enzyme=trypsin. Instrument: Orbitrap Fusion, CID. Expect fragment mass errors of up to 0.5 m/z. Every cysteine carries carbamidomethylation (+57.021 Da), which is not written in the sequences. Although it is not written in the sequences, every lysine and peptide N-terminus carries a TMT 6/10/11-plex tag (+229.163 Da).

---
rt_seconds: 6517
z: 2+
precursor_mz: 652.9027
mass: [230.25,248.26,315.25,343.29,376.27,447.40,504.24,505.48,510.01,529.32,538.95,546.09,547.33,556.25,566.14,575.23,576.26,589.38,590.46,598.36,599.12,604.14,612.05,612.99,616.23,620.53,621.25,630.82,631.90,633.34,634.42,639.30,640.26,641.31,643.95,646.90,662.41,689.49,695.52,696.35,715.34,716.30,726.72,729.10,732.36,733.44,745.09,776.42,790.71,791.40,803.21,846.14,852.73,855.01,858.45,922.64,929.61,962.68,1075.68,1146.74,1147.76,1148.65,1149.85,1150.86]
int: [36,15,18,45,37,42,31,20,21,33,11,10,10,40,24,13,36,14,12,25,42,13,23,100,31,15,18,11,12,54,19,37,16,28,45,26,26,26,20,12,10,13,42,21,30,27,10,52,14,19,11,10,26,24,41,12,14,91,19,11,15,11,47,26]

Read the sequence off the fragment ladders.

Charge 2+ and m/z 652.9027 put the neutral mass of the precursor at 1303.791 Da.

y ladder, starting at 19.018 for water plus a proton, read from the C-terminus:
y1 376.27: +357.25 = K(+229.16)
y2 447.40: +71.13 = A
y3 576.26: +128.86 = E
y4 689.49: +113.23 = L/I
y5 776.42: +86.93 = S
y6 962.68: +186.26 = W
Whole peptide (MH+) minus the last y ion: 342.12 = L/I with the terminal +229.16

The b-ion series, read from the N-terminus, with a start of 1.007 (one proton):
b1 343.29: +342.28 = L/I with the terminal +229.16
b2 529.32: +186.03 = W
b3 616.23: +86.91 = S
b5 858.45: +242.22 = maybe E + L/I, or N + Q; order not shown
b6 929.61: +71.16 = A
End of the b ladder to MH+ - H2O: 357.18 = K(+229.16)

The matching sequence is LWSLEAK, which has a calculated mass of 1303.791 Da. The ladders do not distinguish L from I.

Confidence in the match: 0.99
Peaks accounted for:
315.25,a1
343.29,b1
376.27,y1
447.40,y2
529.32,b2
576.26,y3
598.36,b3-H2O
616.23,b3
643.95,p-H2O++
689.49,y4
776.42,y5
858.45,b5
929.61,b6
962.68,y6